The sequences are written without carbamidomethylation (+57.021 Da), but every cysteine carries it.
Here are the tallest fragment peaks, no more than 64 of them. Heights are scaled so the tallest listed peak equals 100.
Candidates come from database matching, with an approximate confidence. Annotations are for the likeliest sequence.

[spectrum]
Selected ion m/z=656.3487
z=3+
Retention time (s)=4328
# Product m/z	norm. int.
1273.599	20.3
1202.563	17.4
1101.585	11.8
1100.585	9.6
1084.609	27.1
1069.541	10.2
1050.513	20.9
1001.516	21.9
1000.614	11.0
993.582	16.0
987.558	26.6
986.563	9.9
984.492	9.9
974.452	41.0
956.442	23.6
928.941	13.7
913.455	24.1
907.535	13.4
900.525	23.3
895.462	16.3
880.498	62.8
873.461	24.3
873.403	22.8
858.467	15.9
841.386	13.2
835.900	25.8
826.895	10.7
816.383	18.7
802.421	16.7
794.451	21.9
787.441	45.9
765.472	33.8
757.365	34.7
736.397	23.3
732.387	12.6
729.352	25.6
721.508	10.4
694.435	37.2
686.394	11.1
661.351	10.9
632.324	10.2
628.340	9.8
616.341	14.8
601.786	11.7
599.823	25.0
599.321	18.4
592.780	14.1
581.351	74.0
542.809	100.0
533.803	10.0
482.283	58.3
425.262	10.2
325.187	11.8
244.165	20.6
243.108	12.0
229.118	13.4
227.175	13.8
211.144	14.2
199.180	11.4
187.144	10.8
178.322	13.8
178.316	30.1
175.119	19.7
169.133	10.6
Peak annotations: 175.12: y1 +R | 425.26: y3 +HI | 482.28: y4 +G | 581.35: y5 +V | 694.44: y6 +L | 765.47: y7 +A | 880.50: y8 +D | 993.58: y9 +L | 729.35: b6 | 816.38: b7 +S | 873.40: b8 +G | 974.45: b9 +T | 1202.56: b11 +LD | 601.79: b11^2+ | 1273.60: b12 +A | 732.39: y14-H2O^2+ | 956.44: b9-H2O | 592.78: b11-H2O^2+
Candidate: RVETNESGTLDALVGHIR
Confidence: 99%
Molecular formula: C82H139N27O29 | Error: +0.5 ppm | Intensity explained: 38% | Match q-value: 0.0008 | Neutral mass: 1966.024 Da | Residues the ladder does not order: R1-E6, H16-I17

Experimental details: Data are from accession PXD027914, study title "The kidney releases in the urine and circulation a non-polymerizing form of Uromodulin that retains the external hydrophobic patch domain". Digest: trypsin. Fragmentation mode: HCD.